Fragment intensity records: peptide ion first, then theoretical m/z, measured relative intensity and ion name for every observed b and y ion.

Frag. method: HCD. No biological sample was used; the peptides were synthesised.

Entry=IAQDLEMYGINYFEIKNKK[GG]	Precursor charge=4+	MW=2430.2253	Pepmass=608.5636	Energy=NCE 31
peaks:
(734.401, 1.000) [y11^2+]
(649.349, 0.550) [y9^2+]
(815.933, 0.530) [y12^2+]
(705.891, 0.230) [y10^2+]
(670.341, 0.200) [b6]
(428.214, 0.150) [b4]
(881.453, 0.150) [y13^2+]
(592.327, 0.130) [y8^2+]
(1020.584, 0.130) [y7]
(631.389, 0.120) [y4]
(801.381, 0.110) [b7]
(261.156, 0.100) [y1]
(503.294, 0.100) [y3]
(873.515, 0.100) [y6]
(744.473, 0.090) [y5]
(510.795, 0.080) [y7^2+]
(541.298, 0.060) [b5]
(185.128, 0.050) [b2]
(389.251, 0.050) [y2]
(544.291, 0.050) [y12^3+]
(313.187, 0.040) [b3]
(1183.647, 0.040) [y8]
(1297.690, 0.040) [y9]
(945.975, 0.030) [y14^2+]
(372.740, 0.020) [y5^2+]
(773.388, 0.020) [y18^3+]
(1002.517, 0.020) [y15^2+]
(1060.030, 0.010) [y16^2+]
END

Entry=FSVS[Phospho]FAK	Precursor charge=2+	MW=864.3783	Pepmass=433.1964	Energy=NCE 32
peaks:
(218.150, 1.000) [y2]
(147.113, 0.650) [y1]
(365.218, 0.650) [y3]
(235.108, 0.170) [b2]
(718.317, 0.160) [y6]
(334.176, 0.050) [b3]
END

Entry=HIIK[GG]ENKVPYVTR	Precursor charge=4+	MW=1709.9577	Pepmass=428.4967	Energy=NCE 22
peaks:
(375.235, 1.000) [y3]
(538.814, 1.000) [b8^2+]
(635.351, 0.680) [y5]
(318.179, 0.570) [y5^2+]
(276.167, 0.500) [y2]
(538.298, 0.440) [y4]
(489.280, 0.390) [b7^2+]
(391.896, 0.330) [b9^3+]
(668.872, 0.330) [b10^2+]
(587.341, 0.170) [b9^2+]
(251.150, 0.100) [b2]
(446.251, 0.100) [b10^3+]
(359.545, 0.070) [b8^3+]
(188.121, 0.060) [y3^2+]
(488.782, 0.060) [y8^2+]
(553.304, 0.060) [y9^2+]
(368.211, 0.050) [b5^2+]
(175.119, 0.040) [y1]
(303.690, 0.040) [b4^2+]
(479.273, 0.040) [b11^3+]
(364.234, 0.030) [b3]
(425.233, 0.030) [b6^2+]
(849.458, 0.030) [b6]
(431.761, 0.020) [y7^2+]
(449.917, 0.020) [y10^3+]
(735.415, 0.020) [b5]
(326.522, 0.010) [b7^3+]
(734.420, 0.010) [y6]
END

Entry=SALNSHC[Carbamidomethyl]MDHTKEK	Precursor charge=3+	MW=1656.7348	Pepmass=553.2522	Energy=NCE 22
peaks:
(750.340, 1.000) [y12^2+]
(693.798, 0.750) [y11^2+]
(159.076, 0.271) [b2]
(636.777, 0.271) [y10^2+]
(593.261, 0.125) [y9^2+]
(272.160, 0.104) [b3]
(321.682, 0.104) [y5^2+]
(756.322, 0.104) [b13^2+]
(785.859, 0.062) [y13^2+]
(147.113, 0.042) [y1]
(386.203, 0.042) [b4]
(524.731, 0.042) [y8^2+]
(627.753, 0.042) [b11^2+]
(691.801, 0.042) [b12^2+]
(1016.392, 0.042) [b9]
(505.298, 0.021) [y4]
(577.229, 0.021) [b10^2+]
END

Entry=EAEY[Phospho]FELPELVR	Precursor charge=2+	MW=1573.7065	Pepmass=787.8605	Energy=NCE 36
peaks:
(613.367, 1.000) [y5]
(1002.562, 0.440) [y8]
(726.451, 0.390) [y6]
(855.493, 0.300) [y7]
(175.119, 0.180) [y1]
(1245.592, 0.140) [y9]
(201.087, 0.110) [b2]
(387.271, 0.100) [y3]
(274.187, 0.030) [y2]
(330.130, 0.030) [b3]
(516.314, 0.020) [y4]
(573.159, 0.020) [b4]
(720.228, 0.020) [b5]
(1374.634, 0.020) [y10]
END